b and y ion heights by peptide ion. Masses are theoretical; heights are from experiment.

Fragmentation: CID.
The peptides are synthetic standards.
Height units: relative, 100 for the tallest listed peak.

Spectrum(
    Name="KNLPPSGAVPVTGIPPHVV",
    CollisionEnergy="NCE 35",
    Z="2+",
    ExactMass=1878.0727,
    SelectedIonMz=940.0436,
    peaks=[(1331.768,100,"b14"),(548.319,82,"y5"),(881.504,60,"b18^2"),(831.970,39,"b17^2"),(762.433,35,"y16^2"),(1015.594,32,"y10"),(864.494,31,"b9"),(1523.858,19,"y16"),(875.996,13,"y18^2"),(819.472,11,"y8"),(918.541,9,"y9"),(1426.805,7,"y15"),(354.214,6,"y3"),(451.266,5,"y4"),(765.425,5,"b8"),(1060.615,5,"b11"),(1114.662,5,"y11"),(637.367,4,"b6"),(718.425,4,"y7"),(1161.663,4,"b12"),(1218.684,4,"b13"),(1242.720,4,"y13"),(1428.821,4,"b15"),(356.229,3,"b3"),(581.335,3,"b12^2"),(621.864,3,"y13^2"),(661.403,3,"y6"),(666.388,3,"b14^2"),(694.388,3,"b7"),(713.906,3,"y15^2"),(714.914,3,"b15^2"),(763.440,3,"b16^2"),(1185.699,3,"y12"),(453.282,2,"b4"),(481.277,2,"b10^2"),(550.335,2,"b5"),(593.353,2,"y12^2"),(609.846,2,"b13^2"),(665.380,2,"y14^2"),(1636.942,2,"y17"),(961.547,1,"b10"),(1329.753,1,"y14"),(1525.874,1,"b16")]
)

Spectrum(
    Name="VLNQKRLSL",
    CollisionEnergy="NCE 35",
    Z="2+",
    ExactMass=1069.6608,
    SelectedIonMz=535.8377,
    peaks=[(429.761,100,"y7^2"),(486.303,83,"y8^2"),(858.516,61,"y7"),(616.414,42,"y5"),(488.319,38,"y4"),(470.290,27,"b8^2"),(744.473,26,"y6"),(213.160,14,"b2"),(426.774,14,"b7^2"),(372.740,13,"y6^2"),(739.457,10,"b6"),(327.203,7,"b3"),(455.261,6,"b4"),(219.134,4,"y2"),(370.232,4,"b6^2"),(852.541,4,"b7"),(244.663,2,"y4^2"),(308.711,2,"y5^2"),(332.218,2,"y3"),(583.356,2,"b5"),(971.600,2,"y8")]
)

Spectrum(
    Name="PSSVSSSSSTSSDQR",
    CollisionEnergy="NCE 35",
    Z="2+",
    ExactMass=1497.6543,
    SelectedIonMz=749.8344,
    peaks=[(1128.476,100,"y11"),(1196.491,64,"b13"),(303.178,55,"y2"),(1041.444,55,"y10"),(867.380,51,"y8"),(954.412,51,"y9"),(780.348,39,"y7"),(592.269,30,"y5"),(693.316,27,"y6"),(1314.577,17,"y13"),(505.237,15,"y4"),(1227.545,15,"y12"),(371.193,13,"b4"),(701.308,9,"y14^2"),(458.225,7,"b5"),(614.276,6,"y12^2"),(418.204,5,"y3"),(719.321,5,"b8"),(272.124,4,"b3"),(545.257,4,"b6"),(632.289,4,"b7"),(907.400,4,"b10"),(994.432,4,"b11"),(1401.609,4,"y14"),(1324.550,3,"b14"),(564.742,2,"y11^2"),(657.792,2,"y13^2"),(806.353,2,"b9"),(1081.464,2,"b12")]
)

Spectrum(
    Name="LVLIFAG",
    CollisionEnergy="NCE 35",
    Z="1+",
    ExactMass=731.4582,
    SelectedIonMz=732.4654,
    peaks=[(657.433,100,"b6"),(586.396,41,"b5"),(439.328,19,"b4"),(326.244,11,"b3"),(407.229,4,"y4"),(520.313,4,"y5"),(213.160,1,"b2"),(619.381,1,"y6")]
)

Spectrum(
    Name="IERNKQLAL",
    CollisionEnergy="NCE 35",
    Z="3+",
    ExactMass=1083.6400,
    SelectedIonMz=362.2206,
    peaks=[(477.280,100,"b8^2"),(486.285,14,"y8^2"),(132.102,10,"y1"),(441.761,8,"b7^2"),(421.764,7,"y7^2"),(203.139,2,"y2"),(243.134,2,"b2")]
)

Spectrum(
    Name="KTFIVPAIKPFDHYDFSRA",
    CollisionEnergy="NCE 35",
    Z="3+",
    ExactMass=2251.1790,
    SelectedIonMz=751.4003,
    peaks=[(832.415,100,"y14^2"),(1062.549,41,"y18^2"),(1012.025,38,"y17^2"),(881.949,27,"y15^2"),(627.781,19,"y10^2"),(895.406,15,"y7"),(1254.554,15,"y10"),(589.371,14,"b5"),(938.491,12,"y16^2"),(480.257,10,"y4"),(691.828,8,"y11^2"),(870.545,7,"b8"),(679.398,5,"b12^2"),(448.206,4,"y7^2"),(886.972,4,"b15^2"),(998.640,4,"b9"),(595.283,3,"y5"),(758.347,3,"y6"),(490.302,2,"b4"),(783.889,2,"y13^2"),(829.459,2,"b14^2"),(1010.433,2,"y8"),(686.424,1,"b6"),(1157.501,1,"y9"),(1357.788,1,"b12"),(1382.649,1,"y11")]
)

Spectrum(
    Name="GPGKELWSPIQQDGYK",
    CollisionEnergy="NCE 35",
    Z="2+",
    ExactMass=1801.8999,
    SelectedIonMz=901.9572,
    peaks=[(1035.510,100,"y9"),(948.479,67,"y8"),(768.404,60,"b7"),(1221.590,59,"y10"),(855.436,44,"b8"),(1334.674,30,"y11"),(1436.717,30,"b13"),(582.325,21,"b6"),(824.920,21,"y14^2"),(1463.717,21,"y12"),(367.198,18,"y3"),(796.409,15,"y13^2"),(1065.573,11,"b10"),(738.342,10,"y6"),(340.198,9,"b4"),(1193.631,9,"b11"),(469.241,8,"b5"),(873.446,7,"y15^2"),(610.283,6,"y5"),(828.904,6,"b15^2"),(1321.690,6,"b12"),(482.225,5,"y4"),(851.426,3,"y7"),(611.299,2,"y10^2"),(747.373,2,"b14^2"),(1493.738,2,"b14"),(1656.802,2,"b15"),(732.362,1,"y12^2"),(952.489,1,"b9"),(1648.833,1,"y14")]
)

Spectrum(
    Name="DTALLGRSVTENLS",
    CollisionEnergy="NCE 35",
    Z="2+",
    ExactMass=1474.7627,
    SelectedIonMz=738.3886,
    peaks=[(685.867,100,"b13^2"),(629.325,25,"b12^2"),(913.510,18,"b9"),(1143.600,11,"b11"),(563.267,8,"y5"),(1014.558,7,"b10"),(962.490,6,"y9"),(514.287,4,"b5"),(630.351,3,"y12^2"),(727.410,3,"b7"),(1257.643,3,"b12"),(333.177,2,"y3"),(401.203,2,"b4"),(462.219,2,"y4"),(572.304,2,"b11^2"),(662.336,2,"y6"),(680.875,2,"y13^2"),(814.442,2,"b8"),(1075.574,2,"y10")]
)

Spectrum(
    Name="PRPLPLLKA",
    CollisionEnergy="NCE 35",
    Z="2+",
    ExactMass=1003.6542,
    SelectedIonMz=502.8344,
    peaks=[(787.519,100,"b7"),(674.435,28,"b6"),(458.311,23,"b8^2"),(218.150,13,"y2"),(464.298,9,"b4"),(254.161,8,"b2"),(751.508,8,"y7"),(394.263,7,"b7^2"),(331.234,5,"y3"),(541.371,5,"y5"),(281.179,3,"b5^2"),(337.721,3,"b6^2"),(444.318,2,"y4"),(454.308,1,"y8^2")]
)